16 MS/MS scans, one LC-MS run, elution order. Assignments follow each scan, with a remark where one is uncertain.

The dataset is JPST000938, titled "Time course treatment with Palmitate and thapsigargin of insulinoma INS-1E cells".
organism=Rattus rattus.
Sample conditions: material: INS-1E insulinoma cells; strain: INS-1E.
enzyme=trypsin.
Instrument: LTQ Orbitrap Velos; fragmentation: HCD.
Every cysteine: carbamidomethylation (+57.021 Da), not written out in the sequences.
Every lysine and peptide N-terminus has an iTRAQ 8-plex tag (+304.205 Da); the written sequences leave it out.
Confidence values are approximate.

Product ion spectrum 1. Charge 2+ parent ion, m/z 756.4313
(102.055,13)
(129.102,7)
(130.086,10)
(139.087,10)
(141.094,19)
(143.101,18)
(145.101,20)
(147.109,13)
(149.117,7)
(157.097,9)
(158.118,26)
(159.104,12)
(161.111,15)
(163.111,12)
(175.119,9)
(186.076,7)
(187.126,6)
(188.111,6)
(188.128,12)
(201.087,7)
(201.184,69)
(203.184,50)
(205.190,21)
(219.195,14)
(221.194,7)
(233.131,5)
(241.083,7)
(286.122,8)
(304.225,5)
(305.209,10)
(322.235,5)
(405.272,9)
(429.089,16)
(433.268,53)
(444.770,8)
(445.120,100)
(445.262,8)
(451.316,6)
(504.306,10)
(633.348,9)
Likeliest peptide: not identified

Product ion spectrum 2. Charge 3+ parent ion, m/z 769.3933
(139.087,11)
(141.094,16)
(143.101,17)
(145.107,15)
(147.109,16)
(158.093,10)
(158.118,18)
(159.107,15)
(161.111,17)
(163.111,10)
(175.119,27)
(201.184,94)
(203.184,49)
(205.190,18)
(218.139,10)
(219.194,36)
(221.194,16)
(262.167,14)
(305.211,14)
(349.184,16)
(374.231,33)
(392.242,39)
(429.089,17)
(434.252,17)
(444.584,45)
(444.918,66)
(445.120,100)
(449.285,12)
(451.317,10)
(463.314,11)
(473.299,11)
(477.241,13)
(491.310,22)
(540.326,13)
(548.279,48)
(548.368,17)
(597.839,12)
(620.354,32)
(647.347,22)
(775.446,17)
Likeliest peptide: SVEM(ox)TEDDKVAQSSR, probability 99%
Ions assigned: 175.119 = y1 | 349.184 = y3 | 477.241 = y4 | 548.279 = y5 | 647.347 = y6 | 540.326 = y7++ | 597.839 = y8++ | 392.242 = b1 | 491.310 = b2 | 620.354 = b3 | 158.093 = y1-NH3 | 473.299 = b2-H2O | 463.314 = a2 | 305.211 = tag ion

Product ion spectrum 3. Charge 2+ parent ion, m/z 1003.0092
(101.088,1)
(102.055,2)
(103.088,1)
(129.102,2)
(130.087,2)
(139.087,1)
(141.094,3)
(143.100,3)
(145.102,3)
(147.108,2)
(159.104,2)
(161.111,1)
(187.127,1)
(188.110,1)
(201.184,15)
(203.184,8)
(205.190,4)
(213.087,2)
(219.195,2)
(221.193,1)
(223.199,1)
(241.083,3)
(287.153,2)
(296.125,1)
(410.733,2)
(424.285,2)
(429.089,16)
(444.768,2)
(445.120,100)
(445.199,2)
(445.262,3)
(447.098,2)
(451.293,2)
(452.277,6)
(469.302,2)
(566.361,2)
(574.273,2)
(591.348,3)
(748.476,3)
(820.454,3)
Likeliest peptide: none found

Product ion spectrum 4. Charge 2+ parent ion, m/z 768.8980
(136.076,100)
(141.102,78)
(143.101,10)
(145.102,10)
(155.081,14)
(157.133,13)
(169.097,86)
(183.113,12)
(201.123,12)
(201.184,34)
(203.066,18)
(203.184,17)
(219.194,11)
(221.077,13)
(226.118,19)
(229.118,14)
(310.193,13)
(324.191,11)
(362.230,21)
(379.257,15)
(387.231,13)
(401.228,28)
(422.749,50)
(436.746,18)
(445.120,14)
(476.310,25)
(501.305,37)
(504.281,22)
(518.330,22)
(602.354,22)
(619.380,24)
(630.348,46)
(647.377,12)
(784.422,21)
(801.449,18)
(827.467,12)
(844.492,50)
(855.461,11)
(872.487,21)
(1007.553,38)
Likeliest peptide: no reliable match

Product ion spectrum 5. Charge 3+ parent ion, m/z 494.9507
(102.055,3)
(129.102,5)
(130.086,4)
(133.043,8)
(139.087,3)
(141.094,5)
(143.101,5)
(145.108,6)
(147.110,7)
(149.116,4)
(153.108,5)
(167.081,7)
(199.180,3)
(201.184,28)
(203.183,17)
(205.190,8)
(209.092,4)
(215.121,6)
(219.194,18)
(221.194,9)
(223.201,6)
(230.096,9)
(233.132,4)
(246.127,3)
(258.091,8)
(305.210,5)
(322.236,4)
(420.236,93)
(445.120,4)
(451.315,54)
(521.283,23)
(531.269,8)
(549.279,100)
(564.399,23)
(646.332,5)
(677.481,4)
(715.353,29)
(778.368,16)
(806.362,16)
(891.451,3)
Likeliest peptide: DEPCLLK, probability 95%
Ions assigned: 451.315 = y1 | 564.399 = y2 | 677.481 = y3 | 420.236 = b1 | 549.279 = b2 | 646.332 = b3 | 806.362 = b4 | 531.269 = b2-H2O | 521.283 = a2 | 778.368 = a4 | 230.096 = internal-PC-CO | 258.091 = internal-PC | 102.055 = imm. E | 133.043 = imm. C(cam) | 305.210 = tag ion

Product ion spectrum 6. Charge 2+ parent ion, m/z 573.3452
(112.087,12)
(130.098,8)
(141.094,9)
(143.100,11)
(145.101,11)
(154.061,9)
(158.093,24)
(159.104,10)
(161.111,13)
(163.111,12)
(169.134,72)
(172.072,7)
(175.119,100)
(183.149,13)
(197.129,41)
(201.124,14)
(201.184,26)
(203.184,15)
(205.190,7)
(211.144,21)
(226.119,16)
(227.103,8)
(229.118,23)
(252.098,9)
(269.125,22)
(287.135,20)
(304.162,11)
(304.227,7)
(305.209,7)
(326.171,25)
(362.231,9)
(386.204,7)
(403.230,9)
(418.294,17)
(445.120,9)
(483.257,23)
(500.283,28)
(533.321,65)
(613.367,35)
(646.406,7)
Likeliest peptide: LDLPVER, probability 95%
Ions assigned: 175.119 = y1 | 304.162 = y2 | 403.230 = y3 | 500.283 = y4 | 613.367 = y5 | 418.294 = b1 | 533.321 = b2 | 646.406 = b3 | 158.093 = y1-NH3 | 287.135 = y2-NH3 | 386.204 = y3-NH3 | 483.257 = y4-NH3 | 169.134 = internal-PV-CO | 183.149 = internal-LP-CO | 197.129 = internal-PV | 201.124 = internal-DL-CO | 211.144 = internal-LP | 229.118 = internal-DL | 326.171 = internal-DLP | 112.087 = imm. R-NH3 | 305.209 = tag ion

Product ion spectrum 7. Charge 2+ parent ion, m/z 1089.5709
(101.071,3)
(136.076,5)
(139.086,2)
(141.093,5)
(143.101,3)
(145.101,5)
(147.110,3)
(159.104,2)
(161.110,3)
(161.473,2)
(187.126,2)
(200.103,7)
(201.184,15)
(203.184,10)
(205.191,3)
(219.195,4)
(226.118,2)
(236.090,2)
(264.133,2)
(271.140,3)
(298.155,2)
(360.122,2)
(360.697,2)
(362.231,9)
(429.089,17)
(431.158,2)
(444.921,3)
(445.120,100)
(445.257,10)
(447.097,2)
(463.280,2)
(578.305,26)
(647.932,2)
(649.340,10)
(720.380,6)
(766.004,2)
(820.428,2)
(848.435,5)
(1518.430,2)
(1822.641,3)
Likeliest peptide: GTDAAQAAQYVAM(ox)EK, probability 90%
Ions assigned: 362.231 = b1 | 463.280 = b2 | 578.305 = b3 | 649.340 = b4 | 720.380 = b5 | 848.435 = b6 | 271.140 = internal-AAQ | 101.071 = imm. Q | 136.076 = imm. Y

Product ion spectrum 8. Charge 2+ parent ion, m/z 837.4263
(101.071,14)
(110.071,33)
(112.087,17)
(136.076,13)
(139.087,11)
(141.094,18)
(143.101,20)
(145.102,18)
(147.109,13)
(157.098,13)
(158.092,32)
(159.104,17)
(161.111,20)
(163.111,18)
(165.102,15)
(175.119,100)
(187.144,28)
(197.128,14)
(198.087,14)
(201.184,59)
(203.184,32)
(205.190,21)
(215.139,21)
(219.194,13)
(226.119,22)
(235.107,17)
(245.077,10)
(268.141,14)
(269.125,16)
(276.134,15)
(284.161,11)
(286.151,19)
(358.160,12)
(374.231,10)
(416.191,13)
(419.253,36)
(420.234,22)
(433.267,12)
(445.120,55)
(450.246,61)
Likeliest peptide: NM(ox)SLTLEDFQR, probability 90%
Ions assigned: 175.119 = y1 | 450.246 = y3 | 419.253 = b1 | 158.092 = y1-NH3 | 286.151 = y2-NH3 | 358.160 = internal-LED | 101.071 = imm. Q | 112.087 = imm. R-NH3

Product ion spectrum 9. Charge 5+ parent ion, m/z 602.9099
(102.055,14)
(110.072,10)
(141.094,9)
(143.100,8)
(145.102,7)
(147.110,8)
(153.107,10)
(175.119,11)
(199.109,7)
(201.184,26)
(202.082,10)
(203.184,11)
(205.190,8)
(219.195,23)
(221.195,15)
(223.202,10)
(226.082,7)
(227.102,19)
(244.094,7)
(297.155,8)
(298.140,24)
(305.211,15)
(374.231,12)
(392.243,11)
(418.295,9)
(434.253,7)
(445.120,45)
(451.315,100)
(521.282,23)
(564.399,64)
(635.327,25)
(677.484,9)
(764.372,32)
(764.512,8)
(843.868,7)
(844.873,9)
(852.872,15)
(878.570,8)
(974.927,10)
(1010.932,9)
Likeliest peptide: SENELDGM(ox)HTGGSSPEALNSLLK, probability 90%
Ions assigned: 451.315 = y1 | 564.399 = y2 | 677.484 = y3 | 764.512 = y4 | 878.570 = y5 | 392.243 = b1 | 521.282 = b2 | 635.327 = b3 | 764.372 = b4 | 974.927 = b16++ | 852.872 = b14-H2O++ | 199.109 = internal-PE-CO | 202.082 = internal-NS | 226.082 = internal-EN-H2O | 227.102 = internal-PE | 244.094 = internal-EN | 298.140 = internal-PEA | 102.055 = imm. E | 110.072 = imm. H | 305.211 = tag ion

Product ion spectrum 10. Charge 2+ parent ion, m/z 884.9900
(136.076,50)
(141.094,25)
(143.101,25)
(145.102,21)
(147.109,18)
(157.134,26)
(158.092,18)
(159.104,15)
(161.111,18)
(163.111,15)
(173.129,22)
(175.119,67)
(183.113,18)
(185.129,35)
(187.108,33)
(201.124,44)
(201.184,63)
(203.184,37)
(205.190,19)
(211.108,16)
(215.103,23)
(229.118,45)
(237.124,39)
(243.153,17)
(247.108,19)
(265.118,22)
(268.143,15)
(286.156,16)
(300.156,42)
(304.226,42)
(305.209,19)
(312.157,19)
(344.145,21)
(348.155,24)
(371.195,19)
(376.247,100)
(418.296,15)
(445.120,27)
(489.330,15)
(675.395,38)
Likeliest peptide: ALADVEVTYTVQR, probability 90%
Ions assigned: 175.119 = y1 | 376.247 = b1 | 489.330 = b2 | 675.395 = b4 | 158.092 = y1-NH3 | 286.156 = y2-NH3 | 300.156 = internal-LAD | 344.145 = internal-DVE | 136.076 = imm. Y | 305.209 = tag ion

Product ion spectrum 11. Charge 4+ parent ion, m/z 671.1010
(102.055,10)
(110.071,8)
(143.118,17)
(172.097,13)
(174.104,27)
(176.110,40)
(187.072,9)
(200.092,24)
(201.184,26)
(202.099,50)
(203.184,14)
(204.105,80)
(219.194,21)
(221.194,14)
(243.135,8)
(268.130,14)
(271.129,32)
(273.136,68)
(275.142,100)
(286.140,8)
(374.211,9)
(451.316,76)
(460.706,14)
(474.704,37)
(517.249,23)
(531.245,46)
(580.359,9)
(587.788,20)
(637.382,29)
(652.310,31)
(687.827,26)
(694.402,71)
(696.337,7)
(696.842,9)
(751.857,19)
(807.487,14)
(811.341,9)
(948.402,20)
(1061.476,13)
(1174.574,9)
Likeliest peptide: not identified

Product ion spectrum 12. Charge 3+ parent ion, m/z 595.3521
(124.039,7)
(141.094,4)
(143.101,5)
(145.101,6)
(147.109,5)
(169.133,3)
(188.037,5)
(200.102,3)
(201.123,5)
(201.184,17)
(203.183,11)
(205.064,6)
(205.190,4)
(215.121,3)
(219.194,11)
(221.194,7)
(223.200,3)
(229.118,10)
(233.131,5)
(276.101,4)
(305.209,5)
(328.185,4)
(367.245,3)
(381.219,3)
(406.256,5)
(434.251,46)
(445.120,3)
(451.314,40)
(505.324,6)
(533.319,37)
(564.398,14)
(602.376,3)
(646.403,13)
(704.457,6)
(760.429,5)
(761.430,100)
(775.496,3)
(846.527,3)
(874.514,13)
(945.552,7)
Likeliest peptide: EVLDIAAGM(ox)IK, probability 99%
Ions assigned: 451.314 = y1 | 564.398 = y2 | 434.251 = b1 | 533.319 = b2 | 646.403 = b3 | 761.430 = b4 | 874.514 = b5 | 945.552 = b6 | 704.457 = y4-CH4SO | 775.496 = y5-CH4SO | 406.256 = a1 | 505.324 = a2 | 846.527 = a5 | 200.102 = internal-AAG | 201.123 = internal-LD-CO | 205.064 = internal-GM(ox) | 229.118 = internal-LD | 276.101 = internal-AGM(ox) | 328.185 = internal-VLD | 305.209 = tag ion

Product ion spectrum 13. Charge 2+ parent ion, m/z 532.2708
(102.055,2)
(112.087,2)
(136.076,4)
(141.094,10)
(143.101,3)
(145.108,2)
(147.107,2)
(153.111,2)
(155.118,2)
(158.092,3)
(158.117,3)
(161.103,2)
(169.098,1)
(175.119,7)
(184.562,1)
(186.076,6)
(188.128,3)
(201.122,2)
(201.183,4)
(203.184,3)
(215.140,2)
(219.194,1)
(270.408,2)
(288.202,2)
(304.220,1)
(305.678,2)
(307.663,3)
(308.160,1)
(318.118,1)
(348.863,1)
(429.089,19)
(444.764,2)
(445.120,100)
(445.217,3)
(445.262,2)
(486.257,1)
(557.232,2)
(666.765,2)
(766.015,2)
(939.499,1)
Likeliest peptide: no confident match

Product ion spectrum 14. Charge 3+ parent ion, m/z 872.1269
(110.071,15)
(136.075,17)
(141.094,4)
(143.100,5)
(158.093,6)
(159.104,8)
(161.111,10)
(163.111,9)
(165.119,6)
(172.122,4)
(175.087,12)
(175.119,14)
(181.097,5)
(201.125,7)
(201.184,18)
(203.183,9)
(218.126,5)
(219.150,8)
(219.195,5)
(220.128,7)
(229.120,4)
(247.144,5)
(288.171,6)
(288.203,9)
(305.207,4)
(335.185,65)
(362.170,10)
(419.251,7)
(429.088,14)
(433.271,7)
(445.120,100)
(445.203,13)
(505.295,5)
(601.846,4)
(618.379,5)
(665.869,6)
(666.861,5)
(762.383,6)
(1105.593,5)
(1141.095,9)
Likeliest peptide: no peptide assigned

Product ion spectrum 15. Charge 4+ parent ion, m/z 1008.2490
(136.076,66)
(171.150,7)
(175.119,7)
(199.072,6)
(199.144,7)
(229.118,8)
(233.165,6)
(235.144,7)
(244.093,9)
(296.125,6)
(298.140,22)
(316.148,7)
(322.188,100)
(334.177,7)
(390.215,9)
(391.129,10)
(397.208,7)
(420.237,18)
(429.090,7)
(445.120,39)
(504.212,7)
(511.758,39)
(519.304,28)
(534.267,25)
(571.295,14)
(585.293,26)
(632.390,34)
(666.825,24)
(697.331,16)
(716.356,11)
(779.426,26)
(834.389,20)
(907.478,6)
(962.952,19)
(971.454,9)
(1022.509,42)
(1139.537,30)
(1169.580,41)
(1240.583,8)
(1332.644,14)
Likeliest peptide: DVLM(ox)QDFYVVESVFLPSEGSNLTPAHHYPDFR, probability 99%
Ions assigned: 175.119 = y1 | 322.188 = y2 | 534.267 = y4 | 697.331 = y5 | 834.389 = y6 | 971.454 = y7 | 1139.537 = y9 | 1240.583 = y10 | 962.952 = y17++ | 420.237 = b1 | 519.304 = b2 | 632.390 = b3 | 779.426 = b4 | 907.478 = b5 | 1022.509 = b6 | 1169.580 = b7 | 1332.644 = b8 | 171.150 = internal-VV-CO | 199.144 = internal-VV | 229.118 = internal-VE | 244.093 = internal-QD | 298.140 = internal-VES-H2O | 316.148 = internal-VES | 334.177 = internal-SVF | 391.129 = internal-M(ox)QD | 504.212 = internal-LM(ox)QD | 136.076 = imm. Y

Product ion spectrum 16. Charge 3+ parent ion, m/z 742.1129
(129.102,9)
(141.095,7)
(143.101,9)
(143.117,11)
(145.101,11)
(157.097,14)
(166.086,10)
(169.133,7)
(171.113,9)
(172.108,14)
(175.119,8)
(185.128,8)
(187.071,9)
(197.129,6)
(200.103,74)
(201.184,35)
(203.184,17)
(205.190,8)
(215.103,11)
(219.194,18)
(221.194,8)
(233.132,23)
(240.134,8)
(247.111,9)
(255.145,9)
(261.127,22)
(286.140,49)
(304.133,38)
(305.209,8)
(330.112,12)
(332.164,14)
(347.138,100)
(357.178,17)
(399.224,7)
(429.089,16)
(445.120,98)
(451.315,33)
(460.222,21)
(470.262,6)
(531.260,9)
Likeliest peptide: no reliable match